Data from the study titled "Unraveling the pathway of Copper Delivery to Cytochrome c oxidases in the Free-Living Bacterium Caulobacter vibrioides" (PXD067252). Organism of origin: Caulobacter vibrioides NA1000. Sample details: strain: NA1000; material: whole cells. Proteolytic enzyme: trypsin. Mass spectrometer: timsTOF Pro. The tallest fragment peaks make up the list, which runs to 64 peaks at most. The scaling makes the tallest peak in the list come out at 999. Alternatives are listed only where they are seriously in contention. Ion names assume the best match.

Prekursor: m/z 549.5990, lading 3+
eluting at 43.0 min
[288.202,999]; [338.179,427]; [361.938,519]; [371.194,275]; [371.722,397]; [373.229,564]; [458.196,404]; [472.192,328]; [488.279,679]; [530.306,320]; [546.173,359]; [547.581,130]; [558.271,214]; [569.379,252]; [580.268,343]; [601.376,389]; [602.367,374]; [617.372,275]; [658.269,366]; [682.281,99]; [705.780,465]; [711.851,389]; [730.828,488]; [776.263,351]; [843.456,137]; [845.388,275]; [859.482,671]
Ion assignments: 288.20 -> y2, 488.28 -> y4, 601.38 -> y5
Likeliest peptide: MPSDATADAWLAELR (prob. 0.60)
Observed mass: 1645.775 Da